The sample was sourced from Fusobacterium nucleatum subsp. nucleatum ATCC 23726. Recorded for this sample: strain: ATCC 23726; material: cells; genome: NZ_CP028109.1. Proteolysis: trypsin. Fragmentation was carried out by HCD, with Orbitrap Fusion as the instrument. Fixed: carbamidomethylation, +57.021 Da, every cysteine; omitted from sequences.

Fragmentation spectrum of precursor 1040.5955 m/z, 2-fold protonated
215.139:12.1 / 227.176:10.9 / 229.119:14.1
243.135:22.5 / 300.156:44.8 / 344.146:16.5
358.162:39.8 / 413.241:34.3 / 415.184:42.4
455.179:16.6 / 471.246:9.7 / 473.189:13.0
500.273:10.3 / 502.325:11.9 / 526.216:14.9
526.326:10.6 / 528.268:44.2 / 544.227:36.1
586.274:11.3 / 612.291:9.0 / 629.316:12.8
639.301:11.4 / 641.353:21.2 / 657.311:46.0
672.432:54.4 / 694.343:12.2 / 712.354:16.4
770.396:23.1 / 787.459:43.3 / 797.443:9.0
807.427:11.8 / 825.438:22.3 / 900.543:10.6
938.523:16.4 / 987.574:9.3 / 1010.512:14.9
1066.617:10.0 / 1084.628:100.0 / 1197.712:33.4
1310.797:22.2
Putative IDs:
1. IEDLDAIILPSLN(+0.98)GLELIK: 99%
Elemental formula: C95H162N20O31
Theoretical neutral mass: 2079.1715 Da
Precursor mass error: +2.4 ppm
Cleavages seen: 13 of 18
Protein: Sigma-54 interaction domain protein (atoC, D5RBS7)
Protein's organism: Fusobacterium nucleatum
Neutral mass: 2079.176 Da
Order not fixed by the main ion series: I1-E2, G14-L15, E16-K19
Matched peaks: 215.139 a2; 227.176 int II; 229.119 int DL; 243.135 b2; 300.156 int LDA; 344.146 int DLD; 358.162 b3; 413.241 int LDAI; 415.184 int DLDA; 471.246 b4; 473.189 int EDLD; 502.325 y4; 586.274 b5; 629.316 a6; 639.301 b6-H2O; 657.311 b6; 672.432 y6; 770.396 b7; 787.459 y7; 900.543 y8; 987.574 y9; 1066.617 y10-H2O; 1084.628 y10; 1197.712 y11; 1310.797 y12